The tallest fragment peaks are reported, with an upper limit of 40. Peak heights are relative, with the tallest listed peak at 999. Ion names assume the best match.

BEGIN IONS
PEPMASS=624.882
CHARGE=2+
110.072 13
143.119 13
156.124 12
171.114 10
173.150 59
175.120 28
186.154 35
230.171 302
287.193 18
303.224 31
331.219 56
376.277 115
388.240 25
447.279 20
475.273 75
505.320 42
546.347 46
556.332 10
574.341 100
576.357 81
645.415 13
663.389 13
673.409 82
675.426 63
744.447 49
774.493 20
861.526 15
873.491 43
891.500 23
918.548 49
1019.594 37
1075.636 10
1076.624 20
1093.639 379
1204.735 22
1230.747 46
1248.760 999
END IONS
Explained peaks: 376.28: y1 | 505.32: y2 | 576.36: y3 | 675.43: y4 | 774.49: y5 | 861.53: y6 | 918.55: y7 | 331.22: b1 | 388.24: b2 | 475.27: b3 | 574.34: b4 | 673.41: b5 | 744.45: b6 | 873.49: b7 | 556.33: b4-H2O | 303.22: a1 | 447.28: a3 | 546.35: a4 | 645.42: a5 | 1248.76: precursor | 230.17: tag ion
Rank 1: (tmt)-TGSVVAQ(deam)K(tmt)
P(correct): 99%
PTMs: a TMT 6/10/11-plex tag on the N-terminus, deamidation on Q7 and a TMT 6/10/11-plex tag on K8 | Chemical formula: C49[13C]8H99N11[15N]2O17 | Explained intensity: 75% | Cleavages seen: 7 of 7 | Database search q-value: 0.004 | Source protein: ABC-type transporter, periplasmic component: HAAT family (H16_A3630, Q0K5N4) | Neutral mass: 1247.749 Da

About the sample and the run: Organism(s): Cupriavidus necator H16. The peptides come from proteins digested with trypsin. Instrument of acquisition: Q Exactive. Fragment m/z values are singly charged equivalents where a charge could be assigned, and as recorded otherwise.